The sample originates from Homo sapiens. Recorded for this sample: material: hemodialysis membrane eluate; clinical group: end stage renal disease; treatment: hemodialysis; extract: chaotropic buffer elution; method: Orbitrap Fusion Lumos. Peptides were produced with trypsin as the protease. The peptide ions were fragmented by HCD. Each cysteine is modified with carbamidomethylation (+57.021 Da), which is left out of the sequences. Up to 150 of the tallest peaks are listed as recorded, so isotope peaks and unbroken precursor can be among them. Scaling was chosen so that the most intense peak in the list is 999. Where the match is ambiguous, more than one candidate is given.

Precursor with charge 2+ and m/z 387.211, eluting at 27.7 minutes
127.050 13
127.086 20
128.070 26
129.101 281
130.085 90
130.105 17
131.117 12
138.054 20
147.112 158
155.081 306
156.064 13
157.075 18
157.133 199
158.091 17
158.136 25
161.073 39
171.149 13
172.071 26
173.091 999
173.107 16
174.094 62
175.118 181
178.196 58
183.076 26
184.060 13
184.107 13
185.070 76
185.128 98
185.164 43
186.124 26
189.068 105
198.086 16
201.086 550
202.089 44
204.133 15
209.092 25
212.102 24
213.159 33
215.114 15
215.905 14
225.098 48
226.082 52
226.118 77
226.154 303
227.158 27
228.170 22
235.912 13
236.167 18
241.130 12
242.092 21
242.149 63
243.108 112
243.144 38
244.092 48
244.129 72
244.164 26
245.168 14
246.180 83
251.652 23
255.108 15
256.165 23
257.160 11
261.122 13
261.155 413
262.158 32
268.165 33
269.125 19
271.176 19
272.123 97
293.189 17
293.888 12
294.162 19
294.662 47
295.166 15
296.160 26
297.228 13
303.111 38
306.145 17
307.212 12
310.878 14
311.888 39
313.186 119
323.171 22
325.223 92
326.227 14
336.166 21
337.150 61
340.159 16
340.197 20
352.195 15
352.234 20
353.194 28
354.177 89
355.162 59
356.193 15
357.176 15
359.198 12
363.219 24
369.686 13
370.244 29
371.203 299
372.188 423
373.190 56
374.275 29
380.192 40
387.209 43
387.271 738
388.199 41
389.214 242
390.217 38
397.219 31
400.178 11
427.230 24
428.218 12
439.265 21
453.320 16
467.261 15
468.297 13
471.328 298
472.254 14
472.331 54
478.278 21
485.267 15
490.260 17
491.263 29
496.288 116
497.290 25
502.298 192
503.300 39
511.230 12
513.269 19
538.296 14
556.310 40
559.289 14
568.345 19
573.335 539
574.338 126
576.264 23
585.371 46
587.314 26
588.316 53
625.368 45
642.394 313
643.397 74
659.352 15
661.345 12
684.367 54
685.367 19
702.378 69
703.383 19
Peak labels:
m/z 147.112: y1 +K
m/z 261.155: y2 +N
m/z 389.214: y3 +Q
m/z 502.298: y4 +I
m/z 251.652: y4²⁺
m/z 573.335: y5 +A
m/z 702.378: y6 +E
m/z 201.086: b2 +AE
m/z 272.123: b3 +A
m/z 513.269: b5 +IQ
m/z 129.101: y1-H2O
m/z 130.085: y1-NH3
m/z 243.144: y2-H2O
m/z 371.203: y3-H2O
m/z 372.188: y3-NH3
m/z 485.267: y4-NH3
m/z 556.310: y5-NH3
m/z 684.367: y6-H2O
m/z 183.076: b2-H2O
m/z 173.091: a2
m/z 244.129: a3
m/z 387.209: parent²⁺
m/z 157.133: int AI-CO
m/z 185.128: int AI
m/z 215.114: int QN-CO
m/z 242.149: int IQ
m/z 243.108: int QN
m/z 313.186: int AIQ
m/z 356.193: int IQN
m/z 427.230: int AIQN
m/z 130.105: y1-H2O 13C
m/z 158.136: int AI-CO 13C
m/z 174.094: a2 13C
m/z 202.089: b2 13C
m/z 262.158: y2 13C
m/z 373.190: y3-NH3 13C
m/z 390.217: y3 13C
m/z 503.300: y4 13C
m/z 574.338: y5 13C
m/z 685.367: y6-H2O 13C
m/z 703.383: y6 13C
Call: AEAIQNK, 99%
Molecular formula: C32H56N10O12
Calculated mass: 772.4079 Da
Backbone bonds with an ion: 6 of 6
Measured neutral mass: 772.407 Da
Residues whose order the peaks leave open: none